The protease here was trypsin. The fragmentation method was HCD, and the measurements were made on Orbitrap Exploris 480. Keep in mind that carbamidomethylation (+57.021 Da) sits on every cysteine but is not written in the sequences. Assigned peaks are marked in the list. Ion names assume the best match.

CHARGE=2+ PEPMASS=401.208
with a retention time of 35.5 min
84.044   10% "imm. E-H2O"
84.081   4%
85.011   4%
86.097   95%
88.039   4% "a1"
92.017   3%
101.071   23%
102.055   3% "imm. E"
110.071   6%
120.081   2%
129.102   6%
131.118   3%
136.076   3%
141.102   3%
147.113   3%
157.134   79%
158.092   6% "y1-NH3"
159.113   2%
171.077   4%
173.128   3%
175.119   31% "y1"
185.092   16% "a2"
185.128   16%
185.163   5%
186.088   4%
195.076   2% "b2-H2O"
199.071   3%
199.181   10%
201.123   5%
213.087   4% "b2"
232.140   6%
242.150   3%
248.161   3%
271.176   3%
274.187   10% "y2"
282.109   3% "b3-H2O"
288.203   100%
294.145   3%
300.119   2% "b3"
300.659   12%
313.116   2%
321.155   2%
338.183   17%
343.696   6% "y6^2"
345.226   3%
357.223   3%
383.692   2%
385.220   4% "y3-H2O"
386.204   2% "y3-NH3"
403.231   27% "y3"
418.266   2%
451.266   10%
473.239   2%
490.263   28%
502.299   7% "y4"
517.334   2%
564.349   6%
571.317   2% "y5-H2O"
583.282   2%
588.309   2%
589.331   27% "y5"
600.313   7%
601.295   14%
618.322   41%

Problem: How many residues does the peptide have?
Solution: Peptide length = 7 residues.

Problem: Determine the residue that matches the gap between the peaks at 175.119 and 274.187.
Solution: Gap: 99.068 | Match: valine (V) | Residue mass: 99.068

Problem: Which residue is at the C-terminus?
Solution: Arginine, symbol R.

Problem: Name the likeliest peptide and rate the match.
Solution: DPSVEVR [very high]

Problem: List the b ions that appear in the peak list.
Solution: b2 and b3.